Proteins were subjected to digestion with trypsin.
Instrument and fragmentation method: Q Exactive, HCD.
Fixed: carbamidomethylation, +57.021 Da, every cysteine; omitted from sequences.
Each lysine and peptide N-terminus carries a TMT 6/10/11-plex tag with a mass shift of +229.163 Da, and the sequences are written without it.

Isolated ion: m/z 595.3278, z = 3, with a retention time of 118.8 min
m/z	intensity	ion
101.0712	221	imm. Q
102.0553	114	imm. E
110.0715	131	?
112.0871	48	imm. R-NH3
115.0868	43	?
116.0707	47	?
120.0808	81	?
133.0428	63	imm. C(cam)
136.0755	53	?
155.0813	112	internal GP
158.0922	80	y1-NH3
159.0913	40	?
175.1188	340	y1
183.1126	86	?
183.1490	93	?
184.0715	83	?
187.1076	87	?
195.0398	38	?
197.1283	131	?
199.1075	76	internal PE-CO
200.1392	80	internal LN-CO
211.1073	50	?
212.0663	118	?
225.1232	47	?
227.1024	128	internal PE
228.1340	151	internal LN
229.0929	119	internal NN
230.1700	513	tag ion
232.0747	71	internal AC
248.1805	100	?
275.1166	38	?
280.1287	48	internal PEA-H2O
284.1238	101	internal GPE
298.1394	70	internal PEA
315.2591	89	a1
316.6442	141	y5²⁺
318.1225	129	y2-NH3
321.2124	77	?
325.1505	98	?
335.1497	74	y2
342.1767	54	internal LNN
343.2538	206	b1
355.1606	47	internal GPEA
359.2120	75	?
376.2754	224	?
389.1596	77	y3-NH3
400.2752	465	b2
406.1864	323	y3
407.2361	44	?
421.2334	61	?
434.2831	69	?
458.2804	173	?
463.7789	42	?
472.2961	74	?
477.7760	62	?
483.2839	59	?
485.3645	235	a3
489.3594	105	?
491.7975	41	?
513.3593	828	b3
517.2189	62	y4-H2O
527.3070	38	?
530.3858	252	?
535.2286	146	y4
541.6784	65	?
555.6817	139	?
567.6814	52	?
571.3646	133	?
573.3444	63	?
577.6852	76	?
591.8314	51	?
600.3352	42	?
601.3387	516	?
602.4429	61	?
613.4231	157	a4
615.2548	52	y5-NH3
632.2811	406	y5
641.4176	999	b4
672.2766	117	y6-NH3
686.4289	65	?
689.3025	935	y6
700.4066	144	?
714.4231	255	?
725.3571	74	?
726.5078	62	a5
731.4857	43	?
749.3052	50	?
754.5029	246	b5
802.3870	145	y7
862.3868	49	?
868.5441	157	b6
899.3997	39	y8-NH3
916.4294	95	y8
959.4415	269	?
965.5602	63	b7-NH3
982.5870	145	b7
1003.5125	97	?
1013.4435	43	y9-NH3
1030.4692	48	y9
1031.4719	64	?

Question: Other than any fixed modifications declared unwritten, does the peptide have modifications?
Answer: None.

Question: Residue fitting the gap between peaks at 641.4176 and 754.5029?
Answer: Measured gap 113.0853 versus residue mass 113.0841: a match to leucine or isoleucine (L/I).

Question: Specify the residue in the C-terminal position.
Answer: R (arginine).

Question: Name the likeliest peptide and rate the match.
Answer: LGLQLNNLGPEACR, 99%

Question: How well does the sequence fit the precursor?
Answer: We calculate m/z 595.3277, so the error is +0.1 ppm.

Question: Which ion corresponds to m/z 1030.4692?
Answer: What appears at m/z 1030.4692 is y9, namely the last 9 residues (NNLGPEACR), charge 1+.

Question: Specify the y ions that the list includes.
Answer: y1, y2, y3, y4, y5, y6, y7, y8 and y9.